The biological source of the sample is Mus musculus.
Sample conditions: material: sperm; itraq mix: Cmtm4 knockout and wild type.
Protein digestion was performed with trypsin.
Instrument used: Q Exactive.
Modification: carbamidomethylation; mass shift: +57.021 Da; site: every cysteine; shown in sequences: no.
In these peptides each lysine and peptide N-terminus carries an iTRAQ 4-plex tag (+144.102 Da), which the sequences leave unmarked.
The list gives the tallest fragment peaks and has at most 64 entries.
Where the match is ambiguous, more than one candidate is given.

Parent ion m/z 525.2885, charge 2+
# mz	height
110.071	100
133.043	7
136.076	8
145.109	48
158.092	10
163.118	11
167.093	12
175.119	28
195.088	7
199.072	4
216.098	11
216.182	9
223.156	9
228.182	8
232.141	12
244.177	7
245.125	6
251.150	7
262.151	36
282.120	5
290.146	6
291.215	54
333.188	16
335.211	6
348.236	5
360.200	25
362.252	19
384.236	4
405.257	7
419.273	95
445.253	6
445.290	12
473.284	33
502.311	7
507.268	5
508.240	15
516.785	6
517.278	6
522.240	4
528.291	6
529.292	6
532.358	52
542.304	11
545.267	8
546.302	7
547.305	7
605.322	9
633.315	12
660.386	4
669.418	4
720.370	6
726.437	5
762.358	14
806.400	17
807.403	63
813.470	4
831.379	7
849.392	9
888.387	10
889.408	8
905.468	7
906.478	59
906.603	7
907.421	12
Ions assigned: y1 (175.119), y2 (262.151), y5 (605.322), y7 (806.400), b1 (244.177), b3 (445.253), b4 (546.302), y1-NH3 (158.092), y2-NH3 (245.125), b4-H2O (528.291), a1 (216.182), cleaved tag (145.109)
Matches:
1. VSNTLESR - 0.90
Mods: only the fixed ones
Chemical formula: C40[13C]3H76N13[15N]O16
Mass error: -1.0 ppm
Backbone bonds with an ion: 5 of 7
Observed mass: 1048.562 Da
Stretches of unproven order: S2-N3, L5-E6